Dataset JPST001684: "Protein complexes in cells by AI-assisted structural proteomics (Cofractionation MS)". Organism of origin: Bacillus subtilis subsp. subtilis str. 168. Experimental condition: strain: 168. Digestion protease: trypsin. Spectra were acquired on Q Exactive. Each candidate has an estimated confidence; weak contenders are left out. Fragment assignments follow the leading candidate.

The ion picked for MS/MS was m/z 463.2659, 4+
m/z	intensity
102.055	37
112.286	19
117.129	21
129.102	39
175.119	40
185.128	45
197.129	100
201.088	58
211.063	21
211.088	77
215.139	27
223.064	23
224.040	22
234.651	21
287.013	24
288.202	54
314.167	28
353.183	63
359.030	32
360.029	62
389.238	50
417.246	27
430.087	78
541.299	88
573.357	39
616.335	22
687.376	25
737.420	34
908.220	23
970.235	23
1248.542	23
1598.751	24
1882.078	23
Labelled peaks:
E immonium	102.055
y1+	175.119
y2+	288.202
y3+	417.246
b5+	541.299
y5+	616.335
y6+	687.376
b7+	737.420
ID: KPDSLPVLAELAAQEIR (probable, 90%)
Modifications: none
Chemical formula: C82H140N22O26
Calculated monoisotopic mass: 1849.0309 Da
Precursor mass error: +1.9 ppm
Cleavages seen: 7 of 16
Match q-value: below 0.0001
Protein: Repressor Rok (rok, O34857)
Residues: 58-74
Precursor neutral mass: 1849.034 Da
Stretches of unproven order: K1-L5, P6-V7, L8-L11, A13-Q14